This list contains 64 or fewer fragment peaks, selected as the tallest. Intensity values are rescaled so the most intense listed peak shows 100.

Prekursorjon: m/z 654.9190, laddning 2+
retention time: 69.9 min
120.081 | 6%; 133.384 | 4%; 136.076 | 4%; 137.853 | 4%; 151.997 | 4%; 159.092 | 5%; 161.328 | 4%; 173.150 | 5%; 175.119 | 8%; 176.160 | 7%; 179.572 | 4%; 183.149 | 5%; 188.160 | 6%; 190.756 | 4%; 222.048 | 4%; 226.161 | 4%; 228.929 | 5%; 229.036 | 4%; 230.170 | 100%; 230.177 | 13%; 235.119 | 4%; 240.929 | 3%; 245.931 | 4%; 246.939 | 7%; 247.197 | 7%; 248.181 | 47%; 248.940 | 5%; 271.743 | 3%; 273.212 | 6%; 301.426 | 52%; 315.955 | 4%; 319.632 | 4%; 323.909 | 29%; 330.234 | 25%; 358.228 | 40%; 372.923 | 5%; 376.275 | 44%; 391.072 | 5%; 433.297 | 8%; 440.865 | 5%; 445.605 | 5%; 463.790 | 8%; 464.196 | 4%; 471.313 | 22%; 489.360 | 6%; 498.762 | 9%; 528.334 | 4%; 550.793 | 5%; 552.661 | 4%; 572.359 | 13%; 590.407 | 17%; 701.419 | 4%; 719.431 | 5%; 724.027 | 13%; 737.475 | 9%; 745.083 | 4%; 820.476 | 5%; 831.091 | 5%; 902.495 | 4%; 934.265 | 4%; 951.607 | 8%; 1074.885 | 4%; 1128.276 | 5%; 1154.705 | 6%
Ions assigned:
y1	376.275
y2	489.360
y3	590.407
y4	737.475
y6	951.607
b1	358.228
b2	471.313
b3	572.359
b4	719.431
b5	820.476
b4-18	701.419
a1	330.234
imm(F)	120.081
whole tag	230.170
Best match: [TMT6plex]-QLTFTLK[TMT6plex] - 99%
PTMs: a TMT 6/10/11-plex tag on the N-terminus and a TMT 6/10/11-plex tag on K7; Calculated mass: 1307.8219 Da; Organism: Mus musculus; Precursor neutral mass: 1307.823 Da; Stretches of unproven order: none

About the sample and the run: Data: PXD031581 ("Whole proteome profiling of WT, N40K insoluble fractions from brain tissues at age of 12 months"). The sample was taken from Mus musculus. Conditions of this sample: run type: fraction series; material: hippocampus; time: 12 months of age; extract: RIPA-insoluble fraction (8 M urea, 2% SDS); tmt mix: wild type and N40K transgenic; fraction: 34. The digesting enzyme was trypsin. Acquisition details: instrument Q Exactive HF, fragmentation HCD.